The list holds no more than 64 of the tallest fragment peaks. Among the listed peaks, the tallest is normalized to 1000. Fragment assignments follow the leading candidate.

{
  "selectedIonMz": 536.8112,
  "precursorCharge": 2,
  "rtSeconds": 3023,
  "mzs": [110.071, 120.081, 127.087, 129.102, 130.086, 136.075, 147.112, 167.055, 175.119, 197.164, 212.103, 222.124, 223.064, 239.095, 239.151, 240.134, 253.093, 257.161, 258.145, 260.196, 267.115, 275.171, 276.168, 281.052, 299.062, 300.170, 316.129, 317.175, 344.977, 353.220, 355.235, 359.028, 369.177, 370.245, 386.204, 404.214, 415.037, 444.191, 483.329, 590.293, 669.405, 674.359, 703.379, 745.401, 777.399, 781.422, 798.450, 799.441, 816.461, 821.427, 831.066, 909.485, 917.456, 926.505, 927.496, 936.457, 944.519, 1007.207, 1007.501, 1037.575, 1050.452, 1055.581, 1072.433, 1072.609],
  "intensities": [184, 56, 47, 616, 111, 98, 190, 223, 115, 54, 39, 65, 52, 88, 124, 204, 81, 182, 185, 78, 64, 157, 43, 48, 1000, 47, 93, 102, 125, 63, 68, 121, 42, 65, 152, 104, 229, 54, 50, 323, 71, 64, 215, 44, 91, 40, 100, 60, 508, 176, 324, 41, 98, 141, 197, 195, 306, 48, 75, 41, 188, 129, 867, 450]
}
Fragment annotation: 147.112 is y1; 275.171 is y2; 404.214 is y3; 590.293 is y4; 703.379 is y5; 816.461 is y6; 944.519 is y7; 257.161 is b2; 370.245 is b3; 483.329 is b4; 669.405 is b5; 798.450 is b6; 926.505 is b7; 129.102 is y1-H2O; 130.086 is y1-NH3; 258.145 is y2-NH3; 386.204 is y3-H2O; 799.441 is y6-NH3; 927.496 is y7-NH3; 239.151 is b2-H2O; 240.134 is b2-NH3; 353.220 is b3-NH3; 781.422 is b6-NH3; 909.485 is b7-NH3; 1072.609 is p; 355.235 is QLI internal; 444.191 is WEQ internal
Best candidate: KQLIWEQK
Confidence in the match: almost certain, 99%
Elemental formula: C50H81N13O13
Calculated monoisotopic mass: 1071.6077 Da
Error: +0.2 ppm
Intensity explained: 47%
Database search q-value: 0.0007
Neutral mass: 1071.608 Da
Stretches of unproven order: none

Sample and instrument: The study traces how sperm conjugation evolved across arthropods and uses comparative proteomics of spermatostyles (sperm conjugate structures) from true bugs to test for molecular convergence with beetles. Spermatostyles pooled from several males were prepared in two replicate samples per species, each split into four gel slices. Recorded for this sample: organism: Lepyronia quadrangularis; material: spermatostyles (pooled from several males); extract: SDS-PAGE gel slice, in-gel tryptic digest; fraction: gel slice 3. Peptides were generated by digestion with trypsin. Recorded on Orbitrap Fusion Lumos.